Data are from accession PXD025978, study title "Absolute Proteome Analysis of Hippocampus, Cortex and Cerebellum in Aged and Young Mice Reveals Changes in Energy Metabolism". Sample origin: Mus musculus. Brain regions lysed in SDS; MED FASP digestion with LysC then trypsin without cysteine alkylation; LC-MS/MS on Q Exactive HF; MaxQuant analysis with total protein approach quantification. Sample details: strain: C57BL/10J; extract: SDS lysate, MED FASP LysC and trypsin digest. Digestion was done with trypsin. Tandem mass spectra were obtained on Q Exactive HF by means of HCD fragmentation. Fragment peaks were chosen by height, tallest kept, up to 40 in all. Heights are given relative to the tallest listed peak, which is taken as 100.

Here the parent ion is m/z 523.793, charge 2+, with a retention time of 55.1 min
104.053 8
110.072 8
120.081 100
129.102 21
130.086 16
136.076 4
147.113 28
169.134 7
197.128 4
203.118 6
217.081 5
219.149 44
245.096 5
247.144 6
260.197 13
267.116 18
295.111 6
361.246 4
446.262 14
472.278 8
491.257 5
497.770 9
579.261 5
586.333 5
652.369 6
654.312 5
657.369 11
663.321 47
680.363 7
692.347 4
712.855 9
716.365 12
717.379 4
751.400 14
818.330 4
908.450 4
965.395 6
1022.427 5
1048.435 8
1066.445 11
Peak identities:
147.113 → y1 +K
579.261 → y5
692.347 → y6 +L
129.102 → y1-H2O
130.086 → y1-NH3
First choice: QLLLDTTDK
ID confidence: 0.90
Calculated mass: 1045.5655 Da; Bonds covered: 3 of 8; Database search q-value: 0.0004; Protein: Spectrin beta chain (Sptbn2, Q68FG2); Residues: 1901-1909; Order taken from the database: Q1-L3, D5-D8
Looks chimeric with: SRLQTAPVPM(ox)PDLK, charge 3, m/z 523.62; its peaks: y2 260.197, y4 472.278, b5 586.333, b6 657.369, y6 716.365